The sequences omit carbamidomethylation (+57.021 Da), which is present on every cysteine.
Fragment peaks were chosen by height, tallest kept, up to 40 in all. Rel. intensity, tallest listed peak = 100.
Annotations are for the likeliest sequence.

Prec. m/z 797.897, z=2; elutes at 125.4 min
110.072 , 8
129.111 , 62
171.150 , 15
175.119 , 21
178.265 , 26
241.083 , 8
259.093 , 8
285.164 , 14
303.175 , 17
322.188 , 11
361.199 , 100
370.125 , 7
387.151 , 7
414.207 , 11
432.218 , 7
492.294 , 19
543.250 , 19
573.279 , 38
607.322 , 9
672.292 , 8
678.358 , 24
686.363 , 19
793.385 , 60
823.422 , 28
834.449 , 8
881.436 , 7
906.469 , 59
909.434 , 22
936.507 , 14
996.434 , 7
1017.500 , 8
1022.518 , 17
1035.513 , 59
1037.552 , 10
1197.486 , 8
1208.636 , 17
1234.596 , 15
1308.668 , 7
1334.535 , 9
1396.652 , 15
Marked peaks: 175.119 is y1+, 361.199 is y2+, 573.279 is y4+, 686.363 is y5+, 823.422 is y6+, 936.507 is y7+, 1037.552 is y8+, 1396.652 is y11+, 909.434 is b8+, 1022.518 is b9+, 1234.596 is b11+, 171.150 is a2+, 881.436 is a8+, 110.072 is immonium H
Candidate: VVDDETLHLPDWR
Reliability: 0.99
Mods: none; Elemental formula: C71H107N19O23; Cleavages seen: 8 of 12; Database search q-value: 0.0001; Source protein: Pyridoxine biosynthesis protein (RHE_CH02387, Q2K7L9); Protein positions: 68-80; Precursor neutral mass: 1593.779 Da

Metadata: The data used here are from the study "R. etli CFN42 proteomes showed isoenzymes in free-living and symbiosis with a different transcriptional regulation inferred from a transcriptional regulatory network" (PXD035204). Taxonomy: Rhizobium etli CFN 42. Recorded for this sample: strain: CFN42; material: free-living cells; setting: free-living culture; time: 6 h growth; medium: minimal medium with ammonium chloride and succinate. Protease: trypsin. Fragment spectra were generated by HCD and measured on LTQ.